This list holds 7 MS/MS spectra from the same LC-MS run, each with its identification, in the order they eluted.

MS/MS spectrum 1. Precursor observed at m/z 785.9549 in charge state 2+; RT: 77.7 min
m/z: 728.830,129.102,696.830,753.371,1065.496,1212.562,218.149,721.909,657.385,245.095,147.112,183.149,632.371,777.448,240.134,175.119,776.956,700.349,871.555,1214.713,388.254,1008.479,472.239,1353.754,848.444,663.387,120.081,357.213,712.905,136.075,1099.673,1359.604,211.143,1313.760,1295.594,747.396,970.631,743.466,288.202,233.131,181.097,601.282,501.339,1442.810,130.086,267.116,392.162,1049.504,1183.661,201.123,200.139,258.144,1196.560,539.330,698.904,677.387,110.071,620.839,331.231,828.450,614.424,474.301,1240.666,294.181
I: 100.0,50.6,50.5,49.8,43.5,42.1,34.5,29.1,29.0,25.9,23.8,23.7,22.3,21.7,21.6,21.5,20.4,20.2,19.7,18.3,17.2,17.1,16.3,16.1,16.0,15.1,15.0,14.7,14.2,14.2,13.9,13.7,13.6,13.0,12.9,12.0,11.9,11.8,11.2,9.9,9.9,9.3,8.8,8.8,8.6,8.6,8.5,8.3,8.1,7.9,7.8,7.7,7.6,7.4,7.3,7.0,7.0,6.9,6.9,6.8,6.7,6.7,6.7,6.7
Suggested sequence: KEVDEVKELLGIAK [99%]
Chemical formula: C70H123N17O23; Precursor mass error: -1.6 ppm; Matched intensity: 46%
Peak assignments:
| m/z | ion |
|---|---|
| 147.112 | y1+ +K |
| 218.149 | y2+ +A |
| 331.231 | y3+ +I |
| 388.254 | y4+ +G |
| 501.339 | y5+ +L |
| 614.424 | y6+ +L |
| 743.466 | y7+ +E |
| 871.555 | y8+ +K |
| 970.631 | y9+ +V |
| 1099.673 | y10+ +E |
| 1214.713 | y11+ +D |
| 1313.760 | y12+ +V |
| 657.385 | y12++ |
| 1442.810 | y13+ +E |
| 721.909 | y13++ |
| 258.144 | b2+ +KE |
| 357.213 | b3+ +V |
| 472.239 | b4+ +D |
| 601.282 | b5+ +E |
| 700.349 | b6+ +V |
| 828.450 | b7+ +K |
| 1183.661 | b10+ +ELL |
| 1240.666 | b11+ +G |
| 620.839 | b11++ |
| 1353.754 | b12+ +I |
| 677.387 | b12++ |
| 712.905 | b13++ +A |
| 129.102 | y1-H2O+ |
| 130.086 | y1-NH3+ |
| 200.139 | y2-H2O+ |
| 201.123 | y2-NH3+ |
| 240.134 | b2-H2O+ |
| 776.956 | p-H2O++ |
| 777.448 | p-NH3++ |

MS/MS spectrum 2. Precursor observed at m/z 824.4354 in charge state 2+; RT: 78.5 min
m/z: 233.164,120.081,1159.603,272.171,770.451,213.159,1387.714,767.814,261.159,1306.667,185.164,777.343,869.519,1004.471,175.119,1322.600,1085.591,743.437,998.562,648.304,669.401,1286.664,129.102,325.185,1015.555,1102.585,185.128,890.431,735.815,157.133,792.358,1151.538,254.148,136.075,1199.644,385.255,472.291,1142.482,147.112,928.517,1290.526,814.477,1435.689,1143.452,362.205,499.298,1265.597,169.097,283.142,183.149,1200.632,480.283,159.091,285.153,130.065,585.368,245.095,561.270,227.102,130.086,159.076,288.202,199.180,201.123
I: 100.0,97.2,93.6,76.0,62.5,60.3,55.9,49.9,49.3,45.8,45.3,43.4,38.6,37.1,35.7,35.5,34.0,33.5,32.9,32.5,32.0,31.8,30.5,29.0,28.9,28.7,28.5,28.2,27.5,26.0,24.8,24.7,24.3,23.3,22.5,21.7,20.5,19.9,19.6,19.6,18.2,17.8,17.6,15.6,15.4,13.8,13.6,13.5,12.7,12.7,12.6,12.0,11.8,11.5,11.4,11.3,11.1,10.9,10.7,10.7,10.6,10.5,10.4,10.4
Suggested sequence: FITSNSEVTGLNLPR [99%]
Chemical formula: C72H118N20O24; Precursor mass error: -4.0 ppm; Matched intensity: 40%; From protein: COR domain-containing protein (Mp_1g27080, A0AAF6AUR5)
Peak assignments:
| m/z | ion |
|---|---|
| 175.119 | y1+ +R |
| 272.171 | y2+ +P |
| 385.255 | y3+ +L |
| 499.298 | y4+ +N |
| 669.401 | y6+ +GL |
| 770.451 | y7+ +T |
| 869.519 | y8+ +V |
| 998.562 | y9+ +E |
| 1085.591 | y10+ +S |
| 1199.644 | y11+ +N |
| 1286.664 | y12+ +S |
| 1387.714 | y13+ +T |
| 261.159 | b2+ +FI |
| 362.205 | b3+ +T |
| 233.164 | a2+ |
| 285.153 | GLN internal |
| 325.185 | NLP internal |
| 120.081 | F immonium |
Likely interfering peptide: ALSAFGSSNAGTISLPR, charge 2, m/z 824.94; its peaks: b2+ 185.128, y4+ 472.291, y5+ 585.368, y7+ 743.437, y8+ 814.477, y9+ 928.517, y10+ 1015.555, y11+ 1102.585, y12+ 1159.603, y13+ 1306.667

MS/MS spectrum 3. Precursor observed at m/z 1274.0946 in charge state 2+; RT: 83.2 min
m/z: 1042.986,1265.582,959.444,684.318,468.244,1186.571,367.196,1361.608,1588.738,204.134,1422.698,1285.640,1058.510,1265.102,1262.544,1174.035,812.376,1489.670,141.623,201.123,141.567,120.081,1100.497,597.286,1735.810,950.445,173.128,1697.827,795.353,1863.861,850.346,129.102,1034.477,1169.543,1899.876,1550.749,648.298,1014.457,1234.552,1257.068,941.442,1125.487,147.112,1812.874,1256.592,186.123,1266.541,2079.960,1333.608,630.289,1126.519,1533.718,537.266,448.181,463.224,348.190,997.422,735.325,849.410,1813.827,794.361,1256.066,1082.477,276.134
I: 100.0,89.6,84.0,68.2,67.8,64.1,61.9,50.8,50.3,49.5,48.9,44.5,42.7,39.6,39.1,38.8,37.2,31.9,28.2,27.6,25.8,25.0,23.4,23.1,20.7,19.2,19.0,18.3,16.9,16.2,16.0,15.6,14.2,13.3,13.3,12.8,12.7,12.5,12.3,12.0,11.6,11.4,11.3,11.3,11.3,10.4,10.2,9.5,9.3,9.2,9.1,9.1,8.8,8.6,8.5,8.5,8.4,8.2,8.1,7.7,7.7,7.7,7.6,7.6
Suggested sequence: SLFDGQSDFQHVQVFQSETYGK [99%]
Chemical formula: C114H163N29O38; Precursor mass error: +1.3 ppm; Matched intensity: 88%
Peak assignments:
| m/z | ion |
|---|---|
| 147.112 | y1+ +K |
| 204.134 | y2+ +G |
| 367.196 | y3+ +Y |
| 468.244 | y4+ +T |
| 597.286 | y5+ +E |
| 684.318 | y6+ +S |
| 812.376 | y7+ +Q |
| 959.444 | y8+ +F |
| 1058.510 | y9+ +V |
| 1186.571 | y10+ +Q |
| 1285.640 | y11+ +V |
| 1422.698 | y12+ +H |
| 1550.749 | y13+ +Q |
| 1697.827 | y14+ +F |
| 849.410 | y14++ |
| 1899.876 | y16+ +SD |
| 950.445 | y16++ |
| 1042.986 | y18++ +GQ |
| 1100.497 | y19++ +D |
| 1174.035 | y20++ +F |
| 201.123 | b2+ +SL |
| 348.190 | b3+ +F |
| 648.298 | b6+ +DGQ |
| 735.325 | b7+ +S |
| 850.346 | b8+ +D |
| 997.422 | b9+ +F |
| 1125.487 | b10+ +Q |
| 1262.544 | b11+ +H |
| 1361.608 | b12+ +V |
| 1489.670 | b13+ +Q |
| 1588.738 | b14+ +V |
| 1735.810 | b15+ +F |
| 1863.861 | b16+ +Q |
| 129.102 | y1-H2O+ |
| 186.123 | y2-H2O+ |
| 794.361 | y7-H2O+ |
| 795.353 | y7-NH3+ |
| 941.442 | y8-H2O+ |
| 1169.543 | y10-NH3+ |
| 1533.718 | y13-NH3+ |
| 1034.477 | y18-NH3++ |
| 630.289 | b6-H2O+ |
| 1082.477 | b19-NH3++ |
| 173.128 | a2+ |
| 1234.552 | a11+ |
| 1333.608 | a12+ |
| 1265.582 | p-NH3++ |
| 276.134 | FQ internal |
| 448.181 | FDGQ internal |
| 120.081 | F immonium |

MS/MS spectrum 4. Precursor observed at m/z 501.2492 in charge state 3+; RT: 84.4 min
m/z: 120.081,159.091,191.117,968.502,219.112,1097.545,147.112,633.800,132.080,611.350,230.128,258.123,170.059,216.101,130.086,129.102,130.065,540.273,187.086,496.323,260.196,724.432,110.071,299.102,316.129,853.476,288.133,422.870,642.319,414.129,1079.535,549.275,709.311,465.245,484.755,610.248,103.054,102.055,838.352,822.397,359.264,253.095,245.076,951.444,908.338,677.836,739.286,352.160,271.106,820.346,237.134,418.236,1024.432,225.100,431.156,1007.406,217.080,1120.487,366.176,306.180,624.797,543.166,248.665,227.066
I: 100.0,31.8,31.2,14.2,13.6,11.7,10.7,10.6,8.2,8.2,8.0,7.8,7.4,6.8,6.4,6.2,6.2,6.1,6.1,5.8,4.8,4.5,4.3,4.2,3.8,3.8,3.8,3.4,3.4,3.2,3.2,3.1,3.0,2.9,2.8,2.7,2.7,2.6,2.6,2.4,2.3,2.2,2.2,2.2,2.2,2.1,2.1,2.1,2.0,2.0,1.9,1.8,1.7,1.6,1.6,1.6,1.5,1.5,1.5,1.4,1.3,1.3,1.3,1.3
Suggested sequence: FAWEDEIDHVIK [99%]
Chemical formula: C70H100N16O21; Precursor mass error: +0.6 ppm; Matched intensity: 81%; From protein: trans-cinnamate 4-monooxygenase (AXG93_242s1140, A0A176VNE3)
Peak assignments:
| m/z | ion |
|---|---|
| 147.112 | y1+ +K |
| 260.196 | y2+ +I |
| 359.264 | y3+ +V |
| 496.323 | y4+ +H |
| 248.665 | y4++ |
| 611.350 | y5+ +D |
| 306.180 | y5++ |
| 724.432 | y6+ +I |
| 853.476 | y7+ +E |
| 968.502 | y8+ +D |
| 484.755 | y8++ |
| 1097.545 | y9+ +E |
| 549.275 | y9++ |
| 642.319 | y10++ +W |
| 677.836 | y11++ +A |
| 219.112 | b2+ +FA |
| 129.102 | y1-H2O+ |
| 130.086 | y1-NH3+ |
| 418.236 | y7-H2O++ |
| 1079.535 | y9-H2O+ |
| 540.273 | y9-H2O++ |
| 633.800 | y10-NH3++ |
| 191.117 | a2+ |
| 217.080 | ED-CO internal |
| 227.066 | ED-H2O internal |
| 230.128 | AW-CO internal |
| 237.134 | HV internal |
| 245.076 | ED internal |
| 253.095 | DH internal |
| 258.123 | AW internal |
| 288.133 | WE-CO internal |
| 316.129 | WE internal |
| 352.160 | DHV internal |
| 366.176 | IDH internal |
| 431.156 | WED internal |
| 465.245 | IDHV internal |
| 102.055 | E immonium |
| 110.071 | H immonium |
| 120.081 | F immonium |
| 159.091 | W immonium |

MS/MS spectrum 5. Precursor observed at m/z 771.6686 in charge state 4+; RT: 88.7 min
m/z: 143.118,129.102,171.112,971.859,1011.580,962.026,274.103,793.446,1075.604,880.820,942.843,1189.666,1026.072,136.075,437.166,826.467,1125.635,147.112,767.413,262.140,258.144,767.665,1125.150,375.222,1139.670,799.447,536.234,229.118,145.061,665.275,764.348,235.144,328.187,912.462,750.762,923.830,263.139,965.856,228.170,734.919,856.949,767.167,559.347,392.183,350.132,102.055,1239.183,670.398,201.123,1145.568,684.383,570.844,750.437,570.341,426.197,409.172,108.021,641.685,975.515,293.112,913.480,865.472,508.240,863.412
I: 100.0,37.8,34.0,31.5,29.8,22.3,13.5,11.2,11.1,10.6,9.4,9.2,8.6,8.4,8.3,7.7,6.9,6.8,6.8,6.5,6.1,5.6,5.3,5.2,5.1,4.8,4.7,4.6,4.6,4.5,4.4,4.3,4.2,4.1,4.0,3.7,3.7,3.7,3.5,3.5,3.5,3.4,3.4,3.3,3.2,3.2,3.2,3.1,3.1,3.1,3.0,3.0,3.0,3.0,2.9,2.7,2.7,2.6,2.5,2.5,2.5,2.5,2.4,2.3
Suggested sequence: GLSGEYVEVVKPLDEESLKPNLQALLDK [99%]
Chemical formula: C138H227N33O46; Precursor mass error: +0.5 ppm; Matched intensity: 90%; From protein: 5-oxoprolinase (AXG93_4666s1210, A0A176W262)
Peak assignments:
| m/z | ion |
|---|---|
| 147.112 | y1+ +K |
| 262.140 | y2+ +D |
| 375.222 | y3+ +L |
| 559.347 | y5+ +AL |
| 1011.580 | y9+ |
| 1139.670 | y10+ +K |
| 570.341 | y10++ |
| 670.398 | y12++ +SL |
| 734.919 | y13++ +E |
| 799.447 | y14++ +E |
| 856.949 | y15++ +D |
| 962.026 | y17++ +PL |
| 641.685 | y17+++ |
| 1026.072 | y18++ +K |
| 684.383 | y18+++ |
| 1075.604 | y19++ +V |
| 1125.150 | y20++ +V |
| 750.437 | y20+++ |
| 1189.666 | y21++ +E |
| 793.446 | y21+++ |
| 1239.183 | y22++ +V |
| 826.467 | y22+++ |
| 880.820 | y23+++ +Y |
| 923.830 | y24+++ +E |
| 942.843 | y25+++ +G |
| 971.859 | y26+++ +S |
| 171.112 | b2+ +GL |
| 258.144 | b3+ +S |
| 129.102 | y1-H2O+ |
| 426.197 | b5-H2O+ |
| 143.118 | a2+ |
| 767.167 | p-H2O++++ |
| 767.413 | p-NH3++++ |
| 145.061 | SG internal |
| 201.123 | LS internal |
| 228.170 | VK internal |
| 229.118 | VE internal |
| 235.144 | YV-CO internal |
| 263.139 | YV internal |
| 274.103 | SGE internal |
| 293.112 | EY internal |
| 328.187 | VEV internal |
| 350.132 | GEY internal |
| 392.183 | EYV internal |
| 437.166 | SGEY internal |
| 102.055 | E immonium |
| 136.075 | Y immonium |
| 570.844 | y10++ 13C |
| 767.665 | p-NH3++++ 13C |

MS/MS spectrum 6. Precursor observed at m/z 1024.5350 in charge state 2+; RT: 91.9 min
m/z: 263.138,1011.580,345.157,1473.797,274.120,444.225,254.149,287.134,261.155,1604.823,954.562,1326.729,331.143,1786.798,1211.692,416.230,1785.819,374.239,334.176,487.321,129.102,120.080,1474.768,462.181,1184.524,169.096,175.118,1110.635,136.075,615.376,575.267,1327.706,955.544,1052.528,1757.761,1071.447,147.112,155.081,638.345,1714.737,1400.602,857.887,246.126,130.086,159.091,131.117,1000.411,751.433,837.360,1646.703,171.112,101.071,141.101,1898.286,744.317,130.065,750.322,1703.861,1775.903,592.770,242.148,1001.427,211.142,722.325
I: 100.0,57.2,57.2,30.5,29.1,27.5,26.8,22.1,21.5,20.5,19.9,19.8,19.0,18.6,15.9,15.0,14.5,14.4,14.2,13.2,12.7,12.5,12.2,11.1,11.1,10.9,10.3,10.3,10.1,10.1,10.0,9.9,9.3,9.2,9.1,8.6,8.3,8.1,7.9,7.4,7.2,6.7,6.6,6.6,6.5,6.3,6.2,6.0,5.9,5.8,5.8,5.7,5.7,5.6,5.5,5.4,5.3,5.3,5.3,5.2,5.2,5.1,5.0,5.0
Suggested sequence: LC[+57.0215]AVMFDTVGPELQIINK [99%]
Chemical formula: C91H150N22O27S2; Precursor mass error: +3.5 ppm; Matched intensity: 57%
Peak assignments:
| m/z | ion |
|---|---|
| 147.112 | y1+ +K |
| 261.155 | y2+ +N |
| 374.239 | y3+ +I |
| 487.321 | y4+ +I |
| 615.376 | y5+ +Q |
| 954.562 | y8+ +PEL |
| 1011.580 | y9+ +G |
| 1110.635 | y10+ +V |
| 1211.692 | y11+ +T |
| 1326.729 | y12+ +D |
| 1473.797 | y13+ +F |
| 1604.823 | y14+ +M |
| 274.120 | b2+ +LC[+57.0215] |
| 345.157 | b3+ +A |
| 444.225 | b4+ +V |
| 575.267 | b5+ +M |
| 722.325 | b6+ +F |
| 837.360 | b7+ +D |
| 129.102 | y1-H2O+ |
| 130.086 | y1-NH3+ |
| 246.126 | a2+ |
| 416.230 | a4+ |
| 155.081 | GP internal |
| 171.112 | AV internal |
| 242.148 | LQ internal |
| 254.149 | VGP internal |
| 331.143 | C[+57.0215]AV internal |
| 462.181 | C[+57.0215]AVM internal |
| 101.071 | Q immonium |
| 120.080 | F immonium |

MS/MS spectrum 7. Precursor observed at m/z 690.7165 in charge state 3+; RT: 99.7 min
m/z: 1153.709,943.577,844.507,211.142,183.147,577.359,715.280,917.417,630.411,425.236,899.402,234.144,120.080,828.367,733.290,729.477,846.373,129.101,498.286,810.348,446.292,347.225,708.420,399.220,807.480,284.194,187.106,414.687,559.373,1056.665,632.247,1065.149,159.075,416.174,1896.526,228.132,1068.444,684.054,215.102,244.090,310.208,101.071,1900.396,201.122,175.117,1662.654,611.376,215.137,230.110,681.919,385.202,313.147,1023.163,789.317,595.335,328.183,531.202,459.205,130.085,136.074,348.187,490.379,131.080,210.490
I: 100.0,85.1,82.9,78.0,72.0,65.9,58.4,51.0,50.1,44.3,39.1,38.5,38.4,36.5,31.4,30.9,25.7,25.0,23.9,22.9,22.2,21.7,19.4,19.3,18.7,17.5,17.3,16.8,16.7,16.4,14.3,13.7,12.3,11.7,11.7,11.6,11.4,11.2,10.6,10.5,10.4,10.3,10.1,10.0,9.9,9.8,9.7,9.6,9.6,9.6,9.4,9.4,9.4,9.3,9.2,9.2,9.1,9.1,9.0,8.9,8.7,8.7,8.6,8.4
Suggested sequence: TGADASETLAPLVDVALVLSK [99%]
Chemical formula: C91H156N22O32; Precursor mass error: +1.0 ppm; Matched intensity: 78%
Peak assignments:
| m/z | ion |
|---|---|
| 234.144 | y2+ +SK |
| 347.225 | y3+ +L |
| 446.292 | y4+ +V |
| 559.373 | y5+ +L |
| 630.411 | y6+ +A |
| 729.477 | y7+ +V |
| 844.507 | y8+ +D |
| 943.577 | y9+ +V |
| 1056.665 | y10+ +L |
| 1153.709 | y11+ +P |
| 577.359 | y11++ |
| 159.075 | b2+ +TG |
| 230.110 | b3+ +A |
| 416.174 | b5+ +DA |
| 632.247 | b7+ +SE |
| 733.290 | b8+ +T |
| 846.373 | b9+ +L |
| 917.417 | b10+ +A |
| 129.101 | y1-H2O+ |
| 130.085 | y1-NH3+ |
| 215.137 | y4-NH3++ |
| 715.280 | b8-H2O+ |
| 828.367 | b9-H2O+ |
| 899.402 | b10-H2O+ |
| 131.080 | a2+ |
| 183.147 | PL-CO internal |
| 187.106 | VD-CO internal |
| 201.122 | LS internal |
| 211.142 | PL internal |
| 215.102 | VD internal |
| 244.090 | GAD internal |
| 284.194 | VAL internal |
| 310.208 | PLV internal |
| 328.183 | LVD internal |
| 385.202 | VDVA internal |
| 399.220 | DVAL internal |
| 425.236 | PLVD internal |
| 595.335 | PLVDVA internal |

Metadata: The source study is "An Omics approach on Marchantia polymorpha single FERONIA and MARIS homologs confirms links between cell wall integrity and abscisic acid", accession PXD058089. The material is from Marchantia polymorpha. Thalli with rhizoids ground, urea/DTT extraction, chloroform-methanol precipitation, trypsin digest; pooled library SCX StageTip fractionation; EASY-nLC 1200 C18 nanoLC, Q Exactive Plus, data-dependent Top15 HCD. The sample: run type: fraction series; material: thallus with rhizoids; pooled conditions: Tak-1, Tak-2, Mpfer-1, Mpmri-1; extract: strong cation exchange fractionation; fraction: SCX fraction 8. The sample was digested using trypsin. Note that the data were acquired on Q Exactive Plus with HCD fragmentation.